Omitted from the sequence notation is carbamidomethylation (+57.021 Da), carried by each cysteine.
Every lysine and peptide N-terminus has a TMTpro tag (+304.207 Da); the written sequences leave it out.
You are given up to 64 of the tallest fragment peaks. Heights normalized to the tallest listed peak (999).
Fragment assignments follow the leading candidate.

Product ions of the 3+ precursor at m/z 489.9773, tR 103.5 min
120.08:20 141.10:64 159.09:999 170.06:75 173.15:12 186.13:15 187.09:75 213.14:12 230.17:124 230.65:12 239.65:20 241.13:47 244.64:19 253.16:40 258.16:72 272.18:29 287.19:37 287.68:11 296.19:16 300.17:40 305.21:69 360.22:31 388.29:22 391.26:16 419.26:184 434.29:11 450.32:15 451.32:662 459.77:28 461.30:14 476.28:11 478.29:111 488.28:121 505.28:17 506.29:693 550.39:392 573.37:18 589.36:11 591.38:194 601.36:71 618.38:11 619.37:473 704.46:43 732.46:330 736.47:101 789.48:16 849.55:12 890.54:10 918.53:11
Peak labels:
  451.32 y1
  550.39 y2
  736.47 y3
  849.55 y4
  419.26 b1
  506.29 b2
  619.37 b3
  732.46 b4
  918.53 b5
  434.29 y1-NH3
  360.22 y3-NH3(2+)
  488.28 b2-H2O
  601.36 b3-H2O
  391.26 a1
  478.29 a2
  591.38 a3
  704.46 a4
  890.54 a5
  272.18 int LW-CO
  300.17 int LW
  159.09 immonium W
  305.21 intact tag
Match: NSLLWVK [low, 45%]; else NSILWVK [low, 45%]
Leucine and isoleucine cannot be told apart here.

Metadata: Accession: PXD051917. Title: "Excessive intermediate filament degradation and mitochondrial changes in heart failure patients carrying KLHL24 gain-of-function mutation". Origin (species): Homo sapiens. Peptides were generated by digestion with trypsin. The spectra come from Orbitrap Exploris 480, and fragmentation was by HCD.